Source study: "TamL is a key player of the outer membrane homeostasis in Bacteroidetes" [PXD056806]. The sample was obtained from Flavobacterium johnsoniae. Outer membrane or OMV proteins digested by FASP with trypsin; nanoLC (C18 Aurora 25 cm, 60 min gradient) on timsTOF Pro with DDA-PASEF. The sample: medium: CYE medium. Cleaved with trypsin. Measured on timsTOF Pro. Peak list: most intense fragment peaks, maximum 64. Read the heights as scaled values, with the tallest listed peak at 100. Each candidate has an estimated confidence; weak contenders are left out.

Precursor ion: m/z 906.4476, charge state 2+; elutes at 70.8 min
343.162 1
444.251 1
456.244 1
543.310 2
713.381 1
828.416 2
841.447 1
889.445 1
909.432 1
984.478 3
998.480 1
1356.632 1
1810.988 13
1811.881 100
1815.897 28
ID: DGGLIKEDGFSFEEIR
How sure: 0.90
Modifications: none
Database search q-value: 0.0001
Protein: Glutamate dehydrogenase/leucine dehydrogenase (SAMN05444388_103443, A0A1M5LF36)
Location: 239-254
Protein's organism: Flavobacterium johnsoniae
Measured neutral mass: 1810.881 Da
What each peak is:
ion	m/z
b4+	343.162
b5+	456.244
b7+	713.381
b8+	828.416
y7-H2O+	909.432
y8+	984.478
y11+	1356.632
precursor+	1811.881